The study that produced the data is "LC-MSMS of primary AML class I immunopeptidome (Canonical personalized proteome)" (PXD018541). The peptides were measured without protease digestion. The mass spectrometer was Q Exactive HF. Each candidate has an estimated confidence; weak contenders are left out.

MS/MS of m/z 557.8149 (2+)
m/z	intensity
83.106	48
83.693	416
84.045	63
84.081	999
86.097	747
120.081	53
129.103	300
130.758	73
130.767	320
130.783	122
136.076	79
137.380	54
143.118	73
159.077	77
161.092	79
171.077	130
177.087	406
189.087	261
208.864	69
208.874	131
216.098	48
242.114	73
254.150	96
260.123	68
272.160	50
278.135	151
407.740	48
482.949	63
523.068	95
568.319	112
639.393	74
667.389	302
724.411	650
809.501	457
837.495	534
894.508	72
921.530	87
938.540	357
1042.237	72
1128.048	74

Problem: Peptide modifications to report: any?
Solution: Modifications to report: none.

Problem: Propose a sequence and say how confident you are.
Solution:
1) RPNSLVGITSA 0.99

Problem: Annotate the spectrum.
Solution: [(86.10, "L/I immonium"), (159.08, "y2-H2O+"), (161.09, "internal TS-CO"), (171.08, "internal TS-H2O"), (177.09, "y2+"), (189.09, "internal TS"), (254.15, "internal GIT-H2O"), (260.12, "y3-H2O+"), (272.16, "internal GIT"), (278.14, "y3+"), (568.32, "b5+"), (639.39, "a6+"), (667.39, "b6+"), (724.41, "b7+"), (809.50, "a8+"), (837.50, "b8+"), (938.54, "b9+")]